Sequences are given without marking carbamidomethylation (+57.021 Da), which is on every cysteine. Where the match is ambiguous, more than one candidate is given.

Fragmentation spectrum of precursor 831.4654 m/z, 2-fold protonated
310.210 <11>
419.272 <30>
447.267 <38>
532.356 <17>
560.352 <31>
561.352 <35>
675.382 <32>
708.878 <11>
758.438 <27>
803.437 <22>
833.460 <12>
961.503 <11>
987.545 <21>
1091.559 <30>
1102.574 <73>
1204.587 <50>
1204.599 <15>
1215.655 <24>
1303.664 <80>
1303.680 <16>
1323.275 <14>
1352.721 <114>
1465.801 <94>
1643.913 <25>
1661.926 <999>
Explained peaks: {"758.44": "y7", "987.55": "y9", "1102.57": "y10", "1215.66": "y11", "1352.72": "y12", "1465.80": "y13", "310.21": "b3", "447.27": "b4", "560.35": "b5", "675.38": "b6", "803.44": "b7", "961.50": "b9", "1204.60": "b11", "1303.66": "b12", "708.88": "b13^2", "419.27": "a4", "532.36": "a5", "1661.93": "p"}
Best match: PVIHIDQTGENVIVK 99%
Chemical formula: C74H124N20O23 | Calculated mass: 1660.9148 Da | Bonds covered: 11 of 14 | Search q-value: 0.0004 | Protein match: Amine oxidase [flavin-containing] B (Maob, Q8BW75) | Protein positions: 234-248 | Observed mass: 1660.916 Da | Order not shown by the fragments: P1-V2, E10-N11, V14-K15

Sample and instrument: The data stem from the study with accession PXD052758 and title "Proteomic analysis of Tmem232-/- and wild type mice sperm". The sample material stems from Mus musculus. Conditions of this sample: material: sperm from caudal epididymis; time: 8 weeks old; multiplexed genotypes: Tmem232 knockout and wild type. Enzyme used for proteolysis: trypsin. Which instrument? timsTOF Pro. Where isotope peaks gave a fragment's charge, it was converted to its singly charged m/z.